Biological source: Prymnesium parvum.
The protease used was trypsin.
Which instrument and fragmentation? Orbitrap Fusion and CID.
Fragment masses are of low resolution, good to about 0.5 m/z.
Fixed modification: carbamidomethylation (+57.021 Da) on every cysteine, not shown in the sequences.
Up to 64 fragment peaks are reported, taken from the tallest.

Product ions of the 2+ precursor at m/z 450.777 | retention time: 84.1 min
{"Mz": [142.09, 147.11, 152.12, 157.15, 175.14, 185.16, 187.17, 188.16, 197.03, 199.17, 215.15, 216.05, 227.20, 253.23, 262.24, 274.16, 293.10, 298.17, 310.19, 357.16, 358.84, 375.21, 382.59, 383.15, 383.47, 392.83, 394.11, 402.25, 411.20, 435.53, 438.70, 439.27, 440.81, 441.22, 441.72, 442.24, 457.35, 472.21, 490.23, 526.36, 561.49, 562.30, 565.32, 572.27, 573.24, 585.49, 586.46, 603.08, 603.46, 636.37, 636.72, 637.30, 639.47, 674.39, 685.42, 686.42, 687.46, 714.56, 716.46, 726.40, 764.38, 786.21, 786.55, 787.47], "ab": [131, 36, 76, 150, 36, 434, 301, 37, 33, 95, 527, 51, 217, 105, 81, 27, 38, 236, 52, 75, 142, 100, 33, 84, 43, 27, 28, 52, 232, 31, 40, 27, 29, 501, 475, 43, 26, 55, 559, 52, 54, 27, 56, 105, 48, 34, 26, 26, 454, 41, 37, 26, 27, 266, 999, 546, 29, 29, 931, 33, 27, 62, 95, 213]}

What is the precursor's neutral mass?
Neutral mass = 2 × (m/z − 1.00728) = 899.539 Da.

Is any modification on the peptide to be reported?
No, none.

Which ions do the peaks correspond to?
175.14 is y1, 262.24 is y2, 375.21 is y3, 490.23 is y4, 603.46 is y5, 716.46 is y6, 358.84 is y6++, 787.47 is y7, 185.16 is b2, 298.17 is b3, 411.20 is b4, 526.36 is b5, 639.47 is b6, 726.40 is b7, 472.21 is y4-H2O, 157.15 is a2 or y1-H2O, 441.72 is prec-H2O++

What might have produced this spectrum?
LALLDISR
Match confidence: 95%

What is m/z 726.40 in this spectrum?
Peak m/z 726.40 -> b7: the first 7 residues (LALLDIS), charge 1+.

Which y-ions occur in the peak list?
y1, y2, y3, y4, y5, y6 and y7.